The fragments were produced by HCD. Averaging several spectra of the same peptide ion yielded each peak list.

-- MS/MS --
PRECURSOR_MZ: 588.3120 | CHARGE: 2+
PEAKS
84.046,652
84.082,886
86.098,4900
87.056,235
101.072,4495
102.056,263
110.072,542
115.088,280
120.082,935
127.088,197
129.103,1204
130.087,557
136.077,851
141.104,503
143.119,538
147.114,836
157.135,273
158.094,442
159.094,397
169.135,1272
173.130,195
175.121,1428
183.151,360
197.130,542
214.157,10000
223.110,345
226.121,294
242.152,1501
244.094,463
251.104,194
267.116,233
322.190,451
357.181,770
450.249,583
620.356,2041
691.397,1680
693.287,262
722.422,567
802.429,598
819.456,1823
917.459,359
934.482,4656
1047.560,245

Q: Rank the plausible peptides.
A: (cam)-AIDQAGIQFR, probability 99%

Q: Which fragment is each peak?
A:
84.046,imm. Q-NH3
86.098,imm. L/I
101.072,a1
120.082,imm. F
158.094,y1-NH3
175.121,y1
214.157,a2
242.152,b2
244.094,int. DQ
322.190,y2
357.181,b3
450.249,y3
620.356,y5
691.397,y6
802.429,y7-NH3
819.456,y7
917.459,y8-NH3
934.482,y8
1047.560,y9

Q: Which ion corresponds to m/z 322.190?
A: What appears at m/z 322.190 is y2, namely the last 2 residues (FR), charge 1+.

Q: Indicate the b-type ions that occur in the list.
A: b2 and b3.